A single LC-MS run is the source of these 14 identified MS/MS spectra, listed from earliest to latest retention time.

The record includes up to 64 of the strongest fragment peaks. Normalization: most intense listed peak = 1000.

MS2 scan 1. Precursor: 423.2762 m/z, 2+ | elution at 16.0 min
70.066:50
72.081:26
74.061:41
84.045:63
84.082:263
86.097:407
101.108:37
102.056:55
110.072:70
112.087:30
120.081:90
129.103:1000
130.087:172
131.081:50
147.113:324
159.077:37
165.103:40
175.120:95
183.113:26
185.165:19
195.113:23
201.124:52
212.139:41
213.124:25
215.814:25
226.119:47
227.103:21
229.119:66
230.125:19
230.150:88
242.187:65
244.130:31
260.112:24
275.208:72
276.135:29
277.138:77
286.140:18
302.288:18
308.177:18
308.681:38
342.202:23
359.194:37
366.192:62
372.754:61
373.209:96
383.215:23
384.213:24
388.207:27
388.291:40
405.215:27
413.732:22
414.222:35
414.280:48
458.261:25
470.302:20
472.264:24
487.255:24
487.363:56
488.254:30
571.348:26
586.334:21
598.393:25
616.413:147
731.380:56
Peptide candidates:
  TKEVLKK, 99%
Modified residues: none
Monoisotopic mass: 844.5382 Da
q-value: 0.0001
Neutral mass: 844.538 Da
Fragment annotation:
y1 147.113
y2 275.208
y3 388.291
y4 487.363
y5 616.413
y6++ 372.754
b2 230.150
b3 359.194
b4 458.261
b5 571.348
y1-H2O 129.103
y1-NH3 130.087
y5-H2O 598.393
b2-H2O 212.139
b2-NH3 213.124
a1 74.061
int(EVL) 342.202
int(KEVL) 470.302
imm. V 72.081
imm. E-H2O 84.045
imm. K-NH3 84.082
imm. L/I 86.097
imm. K 101.108
imm. E 102.056

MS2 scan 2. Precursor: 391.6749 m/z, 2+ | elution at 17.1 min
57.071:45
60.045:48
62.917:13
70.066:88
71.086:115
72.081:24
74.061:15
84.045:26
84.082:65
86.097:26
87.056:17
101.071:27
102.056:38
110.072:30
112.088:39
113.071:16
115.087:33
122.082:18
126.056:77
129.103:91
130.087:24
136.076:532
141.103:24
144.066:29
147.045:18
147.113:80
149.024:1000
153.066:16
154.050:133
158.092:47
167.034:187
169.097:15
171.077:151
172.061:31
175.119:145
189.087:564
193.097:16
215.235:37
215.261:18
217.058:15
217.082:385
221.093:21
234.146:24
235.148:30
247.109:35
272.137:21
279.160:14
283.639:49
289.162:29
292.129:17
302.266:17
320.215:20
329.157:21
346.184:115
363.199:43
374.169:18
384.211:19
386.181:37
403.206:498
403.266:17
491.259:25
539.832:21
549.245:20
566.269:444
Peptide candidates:
  SEYGGGGR, 99%
Modified residues: none
Monoisotopic mass: 781.3355 Da
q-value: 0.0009
Neutral mass: 781.335 Da
Fragment annotation:
y1 175.119
y3 289.162
y4 346.184
y5 403.206
y6 566.269
y6++ 283.639
b2 217.082
y1-NH3 158.092
y3-NH3 272.137
y4-NH3 329.157
y5-NH3 386.181
y6-NH3 549.245
a1 60.045
a2 189.087
int(YG-CO) 193.097
int(YG) 221.093
imm. E-H2O 84.045
imm. E 102.056
imm. R-NH3 112.088
imm. Y 136.076

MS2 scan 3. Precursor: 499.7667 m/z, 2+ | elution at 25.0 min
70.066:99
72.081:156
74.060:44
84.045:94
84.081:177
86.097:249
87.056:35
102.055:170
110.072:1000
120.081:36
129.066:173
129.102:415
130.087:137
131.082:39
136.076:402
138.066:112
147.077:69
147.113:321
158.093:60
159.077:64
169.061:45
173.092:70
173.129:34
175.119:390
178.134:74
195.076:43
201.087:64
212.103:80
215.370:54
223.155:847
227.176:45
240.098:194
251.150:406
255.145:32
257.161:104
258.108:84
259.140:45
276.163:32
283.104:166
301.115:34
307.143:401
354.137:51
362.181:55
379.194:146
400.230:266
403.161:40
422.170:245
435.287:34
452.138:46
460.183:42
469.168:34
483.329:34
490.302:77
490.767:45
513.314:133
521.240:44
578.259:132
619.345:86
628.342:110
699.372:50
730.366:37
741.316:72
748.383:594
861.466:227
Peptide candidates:
  HIEETLTR, 99%
Modified residues: none
Monoisotopic mass: 997.5193 Da
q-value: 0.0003
Neutral mass: 997.519 Da
Fragment annotation:
y1 175.119
y2 276.163
y4 490.302
y5 619.345
y6 748.383
y7 861.466
b2 251.150
b6++ 362.181
y1-NH3 158.093
y2-NH3 259.140
y6-H2O 730.366
a2 223.155
p-H2O++ 490.767
imm. T 74.060
imm. E-H2O 84.045
imm. L/I 86.097
imm. E 102.055
imm. H 110.072
Likely co-fragmented peptide: EGNADLPQR (2+), giving b3 301.115, y3 400.230, y4 513.314, y5 628.342

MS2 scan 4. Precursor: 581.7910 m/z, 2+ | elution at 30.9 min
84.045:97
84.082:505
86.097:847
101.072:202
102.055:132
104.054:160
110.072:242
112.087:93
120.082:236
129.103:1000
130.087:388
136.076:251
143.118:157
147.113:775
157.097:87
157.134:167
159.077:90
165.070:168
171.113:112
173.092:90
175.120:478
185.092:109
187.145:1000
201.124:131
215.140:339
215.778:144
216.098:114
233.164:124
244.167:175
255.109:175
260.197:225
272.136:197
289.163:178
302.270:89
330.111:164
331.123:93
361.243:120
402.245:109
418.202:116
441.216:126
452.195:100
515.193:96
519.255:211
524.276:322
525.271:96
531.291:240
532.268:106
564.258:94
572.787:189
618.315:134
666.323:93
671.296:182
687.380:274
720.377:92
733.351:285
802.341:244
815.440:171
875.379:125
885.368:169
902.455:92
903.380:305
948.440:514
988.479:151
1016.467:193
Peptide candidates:
  DRPC(+57.02)AAMTLK, 99%
Modified residues: carbamidomethylation on C4
Monoisotopic mass: 1161.5634 Da
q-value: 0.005
Neutral mass: 1161.567 Da
Fragment annotation:
y1 147.113
y2 260.197
y3 361.243
y9++ 524.276
b2 272.136
b6 671.296
b7 802.341
b8 903.380
b8++ 452.195
b9 1016.467
y1-H2O 129.103
y1-NH3 130.087
b2-NH3 255.109
b8-H2O 885.368
p-H2O++ 572.787
imm. K-NH3 84.082
imm. L/I 86.097
imm. M 104.054
imm. R-NH3 112.087

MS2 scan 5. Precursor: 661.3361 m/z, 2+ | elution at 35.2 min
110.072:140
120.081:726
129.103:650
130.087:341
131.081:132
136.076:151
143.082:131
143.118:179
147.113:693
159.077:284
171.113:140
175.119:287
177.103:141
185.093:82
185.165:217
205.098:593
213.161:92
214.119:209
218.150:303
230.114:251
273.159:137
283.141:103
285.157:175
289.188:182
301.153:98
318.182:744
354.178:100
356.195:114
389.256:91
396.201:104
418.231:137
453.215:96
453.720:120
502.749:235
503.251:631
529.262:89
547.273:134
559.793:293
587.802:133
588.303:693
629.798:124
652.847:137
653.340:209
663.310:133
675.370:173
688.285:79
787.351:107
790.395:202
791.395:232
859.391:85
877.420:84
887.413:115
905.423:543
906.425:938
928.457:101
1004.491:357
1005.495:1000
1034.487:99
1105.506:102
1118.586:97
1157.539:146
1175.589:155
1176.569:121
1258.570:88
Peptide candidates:
  FGIVDDKEEAAK, 99%
Modified residues: none
Monoisotopic mass: 1320.6561 Da
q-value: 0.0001
Neutral mass: 1320.658 Da
Fragment annotation:
y1 147.113
y2 218.150
y3 289.188
y4 418.231
y5 547.273
y6 675.370
y7 790.395
y8 905.423
y8++ 453.215
y9 1004.491
y9++ 502.749
y11++ 587.802
b2 205.098
b3 318.182
y1-H2O 129.103
y1-NH3 130.087
y5-H2O 529.262
b8-NH3 887.413
b11-H2O 1157.539
a2 177.103
imm. F 120.081

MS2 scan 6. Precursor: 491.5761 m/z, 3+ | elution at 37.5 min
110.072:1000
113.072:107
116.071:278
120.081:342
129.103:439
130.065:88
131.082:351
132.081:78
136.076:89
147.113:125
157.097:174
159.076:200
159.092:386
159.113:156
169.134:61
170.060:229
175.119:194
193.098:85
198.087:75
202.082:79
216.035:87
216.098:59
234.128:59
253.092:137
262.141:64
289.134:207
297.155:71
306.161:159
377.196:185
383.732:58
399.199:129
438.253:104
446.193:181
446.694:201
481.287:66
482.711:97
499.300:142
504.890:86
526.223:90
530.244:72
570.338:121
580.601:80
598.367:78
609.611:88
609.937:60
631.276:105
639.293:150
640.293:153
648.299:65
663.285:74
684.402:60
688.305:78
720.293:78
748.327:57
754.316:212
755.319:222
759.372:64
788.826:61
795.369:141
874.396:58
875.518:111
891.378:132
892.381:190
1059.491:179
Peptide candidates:
  VGASVGGADFNVHDK, 99%
Modified residues: none
Monoisotopic mass: 1471.7056 Da
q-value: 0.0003
Neutral mass: 1471.706 Da
Fragment annotation:
y1 147.113
y2 262.141
y3 399.199
y6 759.372
y7 874.396
y10 1059.491
y10++ 530.244
b2 157.097
b4-H2O 297.155
a2 129.103
imm. H 110.072
imm. F 120.081
Likely co-fragmented peptide: ASGGLHNDM(+15.99)AVHDFDMAR (4+), giving b2 159.076, y1 175.119, b3 216.098, y3 377.196, y5 639.293, y6 754.316, y7 891.378

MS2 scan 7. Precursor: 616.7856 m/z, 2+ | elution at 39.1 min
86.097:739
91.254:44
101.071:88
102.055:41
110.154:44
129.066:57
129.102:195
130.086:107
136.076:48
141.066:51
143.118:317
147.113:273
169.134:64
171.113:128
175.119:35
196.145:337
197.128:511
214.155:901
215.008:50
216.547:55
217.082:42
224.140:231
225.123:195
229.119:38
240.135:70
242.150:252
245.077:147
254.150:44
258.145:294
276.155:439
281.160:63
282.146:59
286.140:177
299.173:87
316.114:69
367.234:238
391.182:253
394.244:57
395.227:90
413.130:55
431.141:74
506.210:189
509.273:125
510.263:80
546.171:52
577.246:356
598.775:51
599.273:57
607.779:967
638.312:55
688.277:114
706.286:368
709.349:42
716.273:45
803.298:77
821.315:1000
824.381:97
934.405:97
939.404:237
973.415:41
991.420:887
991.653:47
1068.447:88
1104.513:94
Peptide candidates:
  QLGLDEADDEK, 99%
Modified residues: none
Monoisotopic mass: 1231.5568 Da
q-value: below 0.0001
Neutral mass: 1231.557 Da
Fragment annotation:
y1 147.113
y2 276.155
y3 391.182
y4 506.210
y5 577.246
y6 706.286
y7 821.315
y8 934.405
y9 991.420
y10 1104.513
b2 242.150
b3 299.173
y1-H2O 129.102
y1-NH3 130.086
y2-H2O 258.145
y6-H2O 688.277
y7-H2O 803.298
y9-H2O 973.415
b2-H2O 224.140
b2-NH3 225.123
b3-H2O 281.160
b3-NH3 282.146
b4-H2O 394.244
b4-NH3 395.227
b5-H2O 509.273
b6-H2O 638.312
b7-H2O 709.349
b8-H2O 824.381
b9-H2O 939.404
b10-H2O 1068.447
a1 101.071
a2 214.155
p-H2O++ 607.779
int(LG-CO) 143.118
int(LG) 171.113
int(DE-CO) 217.082
int(LD) 229.119
int(DE) 245.077
int(GLD) 286.140
int(DEA) 316.114
int(DEAD) 431.141
imm. L/I 86.097
imm. E 102.055

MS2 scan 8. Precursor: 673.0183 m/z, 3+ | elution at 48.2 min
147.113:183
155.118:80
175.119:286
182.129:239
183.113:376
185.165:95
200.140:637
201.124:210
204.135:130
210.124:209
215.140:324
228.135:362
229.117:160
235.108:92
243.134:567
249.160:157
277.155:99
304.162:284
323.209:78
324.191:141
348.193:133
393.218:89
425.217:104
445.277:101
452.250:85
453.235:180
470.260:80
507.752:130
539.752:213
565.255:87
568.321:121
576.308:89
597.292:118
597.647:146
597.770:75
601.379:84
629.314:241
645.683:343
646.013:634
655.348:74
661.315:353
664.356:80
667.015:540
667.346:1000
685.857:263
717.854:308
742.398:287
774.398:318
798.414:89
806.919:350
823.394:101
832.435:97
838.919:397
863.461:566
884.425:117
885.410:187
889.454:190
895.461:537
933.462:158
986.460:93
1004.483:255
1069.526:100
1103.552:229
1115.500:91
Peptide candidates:
  QVIELLKDNDM(+15.99)IREER, 99%
Modified residues: oxidation on M11
Monoisotopic mass: 2016.0310 Da
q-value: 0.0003
Neutral mass: 2016.033 Da
Fragment annotation:
y1 175.119
y2 304.162
y6++ 425.217
y8++ 539.752
y10++ 661.315
y11++ 717.854
y12++ 774.398
y13++ 838.919
y14++ 895.461
b2 228.135
b4 470.260
y6-CH4SO++ 393.218
y8-CH4SO++ 507.752
y10-CH4SO++ 629.314
y11-CH4SO++ 685.857
y12-CH4SO++ 742.398
y13-CH4SO++ 806.919
y14-CH4SO++ 863.461
b2-H2O 210.124
b3-H2O 323.209
b3-NH3 324.191
b4-H2O 452.250
b4-NH3 453.235
b10-NH3++ 576.308
a2 200.140
p-H2O+++ 667.015
p-NH3+++ 667.346
int(IE-CO) 215.140
int(IE) 243.134

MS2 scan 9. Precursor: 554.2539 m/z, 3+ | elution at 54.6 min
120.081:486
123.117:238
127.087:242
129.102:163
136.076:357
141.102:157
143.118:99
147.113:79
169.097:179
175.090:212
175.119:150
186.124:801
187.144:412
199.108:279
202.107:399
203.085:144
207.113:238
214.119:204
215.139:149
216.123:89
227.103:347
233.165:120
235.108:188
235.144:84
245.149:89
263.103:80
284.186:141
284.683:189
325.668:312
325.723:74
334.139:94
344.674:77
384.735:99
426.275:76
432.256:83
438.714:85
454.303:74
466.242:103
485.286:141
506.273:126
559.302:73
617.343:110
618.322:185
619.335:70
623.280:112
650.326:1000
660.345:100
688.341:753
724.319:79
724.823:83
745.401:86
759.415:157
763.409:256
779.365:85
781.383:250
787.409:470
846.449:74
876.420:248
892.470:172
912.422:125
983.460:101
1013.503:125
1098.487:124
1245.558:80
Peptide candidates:
  NVAMFDAMYADREK, 99%
Modified residues: none
Monoisotopic mass: 1659.7385 Da
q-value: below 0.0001
Neutral mass: 1659.740 Da
Fragment annotation:
y1 147.113
y3 432.256
y5 618.322
y6 781.383
y7 912.422
y8 983.460
y9 1098.487
y10 1245.558
y10++ 623.280
y12++ 724.319
b2 214.119
y1-H2O 129.102
a2 186.124
int(FDA) 334.139
imm. F 120.081
imm. Y 136.076
y12++ iso1 724.823

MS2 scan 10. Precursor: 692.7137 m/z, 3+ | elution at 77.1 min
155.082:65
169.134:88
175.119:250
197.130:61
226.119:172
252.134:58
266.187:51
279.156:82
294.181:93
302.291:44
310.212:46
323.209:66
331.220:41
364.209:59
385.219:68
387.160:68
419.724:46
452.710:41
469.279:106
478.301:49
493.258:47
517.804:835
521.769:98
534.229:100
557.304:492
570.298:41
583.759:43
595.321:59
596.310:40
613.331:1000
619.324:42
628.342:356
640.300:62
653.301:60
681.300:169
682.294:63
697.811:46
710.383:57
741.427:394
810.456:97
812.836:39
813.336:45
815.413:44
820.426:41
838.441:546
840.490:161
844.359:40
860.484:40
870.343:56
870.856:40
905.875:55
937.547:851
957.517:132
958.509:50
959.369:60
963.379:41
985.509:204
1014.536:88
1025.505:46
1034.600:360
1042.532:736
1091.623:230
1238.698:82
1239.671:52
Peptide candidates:
  RLDLDPQFGPPVLAPAVDR, 99%
Modified residues: none
Monoisotopic mass: 2075.1164 Da
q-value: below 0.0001
Neutral mass: 2075.119 Da
Fragment annotation:
y1 175.119
y5 557.304
y5++ 279.156
y6 628.342
y7 741.427
y8 840.490
y9 937.547
y9++ 469.279
y10 1034.600
y10++ 517.804
y11 1091.623
y12 1238.698
b3 385.219
b5 613.331
b6 710.383
b7 838.441
b7++ 419.724
b8 985.509
b8++ 493.258
b9 1042.532
b9++ 521.769
b10++ 570.298
b5-H2O 595.321
b5-NH3 596.310
b7-H2O 820.426
b9-NH3 1025.505
a8 957.517
a9 1014.536
int(GP) 155.082
int(PV-CO) 169.134
int(PV) 197.130
int(PQ) 226.119
int(GPP) 252.134
int(PPV) 294.181
int(PVL) 310.212
int(PPVLA) 478.301

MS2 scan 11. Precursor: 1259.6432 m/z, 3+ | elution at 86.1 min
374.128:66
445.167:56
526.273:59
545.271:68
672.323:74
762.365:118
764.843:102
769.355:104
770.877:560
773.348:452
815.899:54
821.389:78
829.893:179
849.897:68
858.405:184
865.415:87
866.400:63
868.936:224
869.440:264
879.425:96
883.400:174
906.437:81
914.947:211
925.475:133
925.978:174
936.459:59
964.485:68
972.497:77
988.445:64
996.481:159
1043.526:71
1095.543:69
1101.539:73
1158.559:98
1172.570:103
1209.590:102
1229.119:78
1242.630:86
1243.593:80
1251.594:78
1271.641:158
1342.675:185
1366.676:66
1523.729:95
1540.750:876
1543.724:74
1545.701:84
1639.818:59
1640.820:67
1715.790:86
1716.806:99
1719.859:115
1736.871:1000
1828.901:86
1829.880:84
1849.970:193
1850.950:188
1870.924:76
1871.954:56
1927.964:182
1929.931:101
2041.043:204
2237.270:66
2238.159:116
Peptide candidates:
  AVPLYQHYADLAGNSDLVLPVPSFNVINGGEHAGNK, 90%
Modified residues: none
Monoisotopic mass: 3775.8958 Da
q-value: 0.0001
Neutral mass: 3775.908 Da
Fragment annotation:
y5 526.273
y8 769.355
y9 883.400
y10 996.481
y11 1095.543
y12 1209.590
y15 1540.750
y15++ 770.877
y16 1639.818
y17 1736.871
y17++ 868.936
y18 1849.970
y18++ 925.475
b8 972.497
b9 1043.526
b10 1158.559
b11 1271.641
b12 1342.675
b16 1715.790
b16++ 858.405
b17 1828.901
b17++ 914.947
b18 1927.964
b18++ 964.485
b19 2041.043
y15-NH3 1523.729
y15-NH3++ 762.365
y17-NH3 1719.859
b16-NH3++ 849.897
b17-NH3++ 906.437
int(GNSD) 374.128
int(PSFNV) 545.271
y17++ iso1 869.440
y18++ iso1 925.978
y16 iso1 1640.820
b16 iso1 1716.806

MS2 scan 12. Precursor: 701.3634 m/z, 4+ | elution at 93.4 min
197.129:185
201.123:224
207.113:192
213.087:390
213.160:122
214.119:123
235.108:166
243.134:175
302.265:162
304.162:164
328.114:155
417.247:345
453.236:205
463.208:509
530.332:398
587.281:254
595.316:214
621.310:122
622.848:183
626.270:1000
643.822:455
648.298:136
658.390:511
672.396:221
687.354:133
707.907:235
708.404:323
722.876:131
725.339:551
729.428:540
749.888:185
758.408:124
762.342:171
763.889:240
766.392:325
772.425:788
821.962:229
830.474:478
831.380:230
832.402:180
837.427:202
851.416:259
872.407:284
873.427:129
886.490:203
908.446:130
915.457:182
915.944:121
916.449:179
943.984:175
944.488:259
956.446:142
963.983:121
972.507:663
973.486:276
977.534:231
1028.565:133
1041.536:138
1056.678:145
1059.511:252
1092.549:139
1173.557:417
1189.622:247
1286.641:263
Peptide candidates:
  AYVRDPELDNLLVDPDFTAQILER, 99%
Modified residues: none
Monoisotopic mass: 2801.4236 Da
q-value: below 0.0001
Neutral mass: 2801.424 Da
Fragment annotation:
y2 304.162
y3 417.247
y4 530.332
y5 658.390
y6 729.428
y7 830.474
y10 1189.622
y10++ 595.316
b2 235.108
b8 944.488
b9 1059.511
b10 1173.557
b10++ 587.281
b11 1286.641
b11++ 643.822
a2 207.113
int(DPD) 328.114

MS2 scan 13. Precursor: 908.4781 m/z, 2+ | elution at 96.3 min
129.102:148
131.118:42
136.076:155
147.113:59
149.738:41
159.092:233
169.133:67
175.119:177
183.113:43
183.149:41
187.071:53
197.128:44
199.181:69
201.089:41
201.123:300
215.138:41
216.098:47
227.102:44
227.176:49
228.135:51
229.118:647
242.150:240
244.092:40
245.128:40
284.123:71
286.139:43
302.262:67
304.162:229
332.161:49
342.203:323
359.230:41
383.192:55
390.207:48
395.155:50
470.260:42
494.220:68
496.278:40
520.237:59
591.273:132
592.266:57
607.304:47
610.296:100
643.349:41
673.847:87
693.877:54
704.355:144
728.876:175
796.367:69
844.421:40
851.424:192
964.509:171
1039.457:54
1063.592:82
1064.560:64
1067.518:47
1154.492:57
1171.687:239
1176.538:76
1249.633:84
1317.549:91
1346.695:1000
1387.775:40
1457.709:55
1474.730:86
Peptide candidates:
  DLIQPGEVLFIATDER, 99%
Modified residues: none
Monoisotopic mass: 1814.9414 Da
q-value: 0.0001
Neutral mass: 1814.942 Da
Fragment annotation:
y1 175.119
y2 304.162
y4 520.237
y5 591.273
y6 704.355
y7 851.424
y8 964.509
y11 1249.633
y12 1346.695
y12++ 673.847
b2 229.118
b3 342.203
b4 470.260
y13-H2O++ 728.876
b6-NH3 607.304
a2 201.123
int(GE) 187.071
int(LI-CO) 199.181
int(LI) 227.176
int(IQ) 242.150
int(PGE) 284.123
int(GEV) 286.139
int(PGEV) 383.192
int(PGEVL) 496.278
int(PGEVLF) 643.349

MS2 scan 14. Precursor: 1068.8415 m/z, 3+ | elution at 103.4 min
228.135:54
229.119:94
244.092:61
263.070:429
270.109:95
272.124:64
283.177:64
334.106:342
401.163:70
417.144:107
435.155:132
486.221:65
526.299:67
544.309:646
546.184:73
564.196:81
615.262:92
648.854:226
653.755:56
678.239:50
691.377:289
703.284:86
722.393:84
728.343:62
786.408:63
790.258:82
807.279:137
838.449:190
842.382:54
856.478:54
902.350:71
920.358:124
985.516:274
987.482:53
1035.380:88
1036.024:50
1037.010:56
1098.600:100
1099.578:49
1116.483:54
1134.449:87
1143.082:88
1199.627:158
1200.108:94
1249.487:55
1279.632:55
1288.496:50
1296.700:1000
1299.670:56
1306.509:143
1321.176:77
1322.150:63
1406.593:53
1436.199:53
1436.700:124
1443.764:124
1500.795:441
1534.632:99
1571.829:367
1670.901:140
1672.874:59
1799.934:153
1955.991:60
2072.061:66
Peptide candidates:
  M(+15.99)DATENEIDVDGVEVAGFPTLFFFPGKDK, 99%
Modified residues: oxidation on M1
Monoisotopic mass: 3203.5009 Da
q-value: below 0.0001
Neutral mass: 3203.503 Da
Fragment annotation:
y5 544.309
y6 691.377
y7 838.449
y8 985.516
y9 1098.600
y10 1199.627
y11 1296.700
y11++ 648.854
y12 1443.764
y12++ 722.393
y13 1500.795
y14 1571.829
y14++ 786.408
y15 1670.901
y16 1799.934
y18 1955.991
y19++ 1036.024
y21++ 1143.082
y24++ 1321.176
y26++ 1436.199
b2 263.070
b3 334.106
b4 435.155
b5 564.196
b6 678.239
b7 807.279
b8 920.358
b9 1035.380
b10 1134.449
b11 1249.487
b12 1306.509
b14 1534.632
y5-H2O 526.299
b3-CH4SO 270.109
b4-H2O 417.144
b5-H2O 546.184
b7-NH3 790.258
b8-H2O 902.350
b12-H2O 1288.496
int(VAG) 228.135
int(ID) 229.119
int(EN) 244.092
int(VDG) 272.124
int(PGK) 283.177
int(ENEI) 486.221
y26++ iso1 1436.700

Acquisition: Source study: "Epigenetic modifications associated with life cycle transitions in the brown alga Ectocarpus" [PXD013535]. Source organism: Ectocarpus siliculosus. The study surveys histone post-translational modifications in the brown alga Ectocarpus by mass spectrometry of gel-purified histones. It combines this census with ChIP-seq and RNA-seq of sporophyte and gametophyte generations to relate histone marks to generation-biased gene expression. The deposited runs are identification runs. Experimental condition: strain: Ec32; material: histones from isolated nuclei; extract: acid-extracted histones, SDS-PAGE gel band, protease digest. Peptides were produced with trypsin as the protease. Measured on Q Exactive HF-X (HCD).